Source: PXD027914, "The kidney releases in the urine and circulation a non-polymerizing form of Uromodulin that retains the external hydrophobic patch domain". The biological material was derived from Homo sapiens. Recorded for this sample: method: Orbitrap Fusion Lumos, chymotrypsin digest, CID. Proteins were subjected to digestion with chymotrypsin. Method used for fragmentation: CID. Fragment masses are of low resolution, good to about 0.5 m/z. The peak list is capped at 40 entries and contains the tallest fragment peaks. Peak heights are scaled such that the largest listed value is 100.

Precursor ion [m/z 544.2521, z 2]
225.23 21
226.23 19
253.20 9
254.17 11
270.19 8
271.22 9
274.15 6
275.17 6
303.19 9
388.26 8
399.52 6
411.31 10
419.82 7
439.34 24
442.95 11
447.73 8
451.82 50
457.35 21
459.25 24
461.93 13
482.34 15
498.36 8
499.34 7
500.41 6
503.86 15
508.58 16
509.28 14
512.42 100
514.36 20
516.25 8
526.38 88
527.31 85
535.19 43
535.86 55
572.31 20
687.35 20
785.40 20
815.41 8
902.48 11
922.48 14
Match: ANSQDIRHM(ox), 99%
Calculated mass: 1086.4876 Da
Mass error: +1.8 ppm
Intensity explained: 29%
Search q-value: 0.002
Measured neutral mass: 1086.490 Da
Specificity: one end was not made by the enzyme
Annotation:
451.82 → y7^2
535.19 → parent-18^2
459.25 → y3
572.31 → y4
687.35 → y5
785.40 → b7
922.48 → b8
461.93 → b8^2
902.48 → y7
303.19 → y2
516.25 → b5
815.41 → y6
498.36 → b5-18